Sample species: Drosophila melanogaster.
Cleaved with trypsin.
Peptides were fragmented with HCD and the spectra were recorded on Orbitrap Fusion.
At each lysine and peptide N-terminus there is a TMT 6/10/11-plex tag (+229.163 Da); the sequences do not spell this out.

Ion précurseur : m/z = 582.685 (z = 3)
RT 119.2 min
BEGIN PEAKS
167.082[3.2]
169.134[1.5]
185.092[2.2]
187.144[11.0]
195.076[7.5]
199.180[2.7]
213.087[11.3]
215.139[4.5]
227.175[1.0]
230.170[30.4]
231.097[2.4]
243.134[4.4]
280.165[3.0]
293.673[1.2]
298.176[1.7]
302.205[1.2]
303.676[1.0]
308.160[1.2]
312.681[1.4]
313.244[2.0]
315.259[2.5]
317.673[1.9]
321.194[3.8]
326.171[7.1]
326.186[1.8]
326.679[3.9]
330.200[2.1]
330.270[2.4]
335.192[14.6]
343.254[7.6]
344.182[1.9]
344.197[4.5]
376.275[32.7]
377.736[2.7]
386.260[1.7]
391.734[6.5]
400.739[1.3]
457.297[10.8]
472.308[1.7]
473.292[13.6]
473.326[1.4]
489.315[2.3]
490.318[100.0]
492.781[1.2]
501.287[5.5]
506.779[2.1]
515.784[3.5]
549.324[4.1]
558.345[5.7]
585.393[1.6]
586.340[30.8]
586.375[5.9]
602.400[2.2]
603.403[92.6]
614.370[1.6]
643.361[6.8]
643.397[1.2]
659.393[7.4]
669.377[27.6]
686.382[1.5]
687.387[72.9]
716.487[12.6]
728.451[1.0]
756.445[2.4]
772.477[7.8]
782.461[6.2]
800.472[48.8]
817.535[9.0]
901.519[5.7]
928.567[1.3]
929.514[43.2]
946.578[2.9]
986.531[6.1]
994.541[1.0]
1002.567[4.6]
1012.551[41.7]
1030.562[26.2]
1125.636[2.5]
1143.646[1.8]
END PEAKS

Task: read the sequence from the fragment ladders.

The precursor appears at m/z 582.685 with charge 3+; its neutral mass is 1745.033 Da.

Here is the y series, read from the C-terminus and starting from water plus a proton (19.018):
y1 376.275: +357.257 = K(+229.16)
y2 490.318: +114.043 = N
y3 603.403: +113.085 = L/I
y4 716.487: +113.084 = L/I
y5 817.535: +101.048 = T
y6 946.578: +129.043 = E
Delta mass, final y ion to intact peptide (MH+): 799.46 = a stretch that the mass alone does not identify

The b series goes from the N-terminus, and its starting value is a proton (1.007):
b1 343.254: +342.247 = L/I with the terminal +229.16
b2 457.297: +114.043 = N
b3 586.340: +129.043 = E
b4 687.387: +101.047 = T
b5 800.472: +113.085 = L/I
b6 929.514: +129.042 = E
b7 1030.562: +101.048 = T
b8 1143.646: +113.084 = L/I
Last b ion to whole peptide (MH+, less water): 584.38 = a stretch that the mass alone does not identify

The peptide assignment is LNETLETILNK, for which the calculated mass is 1745.034 Da. The masses do not tell L from I, so that choice is not read from the ladders.

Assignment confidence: 0.99
Fragment annotation:
| m/z | ion |
|---|---|
| 376.275 | y(1)+ |
| 490.318 | y(2)+ |
| 603.403 | y(3)+ |
| 302.205 | y(3)++ |
| 716.487 | y(4)+ |
| 817.535 | y(5)+ |
| 946.578 | y(6)+ |
| 343.254 | b(1)+ |
| 457.297 | b(2)+ |
| 586.340 | b(3)+ |
| 687.387 | b(4)+ |
| 800.472 | b(5)+ |
| 929.514 | b(6)+ |
| 1030.562 | b(7)+ |
| 1143.646 | b(8)+ |
| 472.308 | y(2)-H2O+ |
| 473.292 | y(2)-NH3+ |
| 585.393 | y(3)-H2O+ |
| 586.375 | y(3)-NH3+ |
| 928.567 | y(6)-H2O+ |
| 669.377 | b(4)-H2O+ |
| 782.461 | b(5)-H2O+ |
| 1012.551 | b(7)-H2O+ |
| 1125.636 | b(8)-H2O+ |
| 315.259 | a(1)+ |
| 558.345 | a(3)+ |
| 659.393 | a(4)+ |
| 772.477 | a(5)+ |
| 901.519 | a(6)+ |
| 1002.567 | a(7)+ |
| 187.144 | internal TL-CO |
| 199.180 | internal IL-CO |
| 213.087 | internal ET-H2O |
| 215.139 | internal TL |
| 227.175 | internal IL |
| 231.097 | internal ET |
| 243.134 | internal LE |
| 326.171 | internal ETL-H2O |
| 344.182 | internal ETL |
| 230.170 | cleaved tag |